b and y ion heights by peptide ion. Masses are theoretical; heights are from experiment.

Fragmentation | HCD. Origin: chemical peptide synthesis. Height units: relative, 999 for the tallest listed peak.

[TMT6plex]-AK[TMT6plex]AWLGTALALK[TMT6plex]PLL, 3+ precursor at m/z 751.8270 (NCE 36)
peak 245.186 I=37 (y2),
peak 329.736 I=62 (b2++),
peak 342.239 I=222 (y3),
peak 365.255 I=148 (b3++),
peak 458.294 I=629 (b4++),
peak 514.836 I=444 (b5++),
peak 543.347 I=284 (b6++),
peak 593.871 I=666 (b7++),
peak 629.390 I=999 (b8++),
peak 685.932 I=740 (b9++),
peak 699.497 I=308 (y4),
peak 721.450 I=666 (b10++),
peak 729.502 I=49 (b3),
peak 777.992 I=148 (b11++),
peak 812.581 I=247 (y5),
peak 883.618 I=308 (y6),
peak 915.582 I=62 (b4),
peak 956.621 I=173 (b12++),
peak 996.702 I=123 (y7),
peak 1028.666 I=49 (b5),
peak 1067.739 I=86 (y8),
peak 1085.687 I=37 (b6),
peak 1168.787 I=37 (y9),
peak 1225.808 I=99 (y10),
peak 1257.772 I=62 (b8),
peak 1338.892 I=49 (y11),
peak 1370.856 I=37 (b9)

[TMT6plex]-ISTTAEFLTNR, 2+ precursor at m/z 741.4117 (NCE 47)
peak 175.119 I=999 (y1),
peak 289.162 I=180 (y2),
peak 343.254 I=629 (b1),
peak 390.210 I=160 (y3),
peak 430.286 I=370 (b2),
peak 503.294 I=50 (y4),
peak 531.334 I=250 (b3),
peak 632.382 I=500 (b4),
peak 650.362 I=250 (y5),
peak 703.419 I=549 (b5),
peak 779.405 I=60 (y6),
peak 832.461 I=859 (b6),
peak 850.442 I=80 (y7),
peak 979.530 I=110 (b7),
peak 1139.569 I=60 (y10)

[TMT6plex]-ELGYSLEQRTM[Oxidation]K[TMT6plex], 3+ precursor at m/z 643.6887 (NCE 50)
peak 359.213 I=999 (b1),
peak 376.276 I=310 (y1),
peak 472.297 I=400 (b2),
peak 529.318 I=869 (b3),
peak 653.354 I=40 (b9++),
peak 692.382 I=519 (b4),
peak 729.385 I=10 (y10++),
peak 779.414 I=539 (b5),
peak 892.498 I=120 (b6),
peak 1021.540 I=160 (b7),
peak 1149.599 I=80 (b8)

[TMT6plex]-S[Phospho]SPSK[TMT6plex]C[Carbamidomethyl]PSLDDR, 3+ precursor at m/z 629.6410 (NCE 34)
peak 175.119 I=539 (y1),
peak 290.146 I=999 (y2),
peak 397.169 I=120 (b1),
peak 405.173 I=30 (y3),
peak 484.201 I=30 (b2),
peak 513.275 I=50 (b5++),
peak 593.291 I=110 (b6++),
peak 610.319 I=30 (y8++),
peak 685.333 I=30 (b8++),
peak 702.361 I=260 (y10++),
peak 745.877 I=120 (y11++),
peak 799.388 I=240 (b10++),
peak 856.902 I=100 (b11++)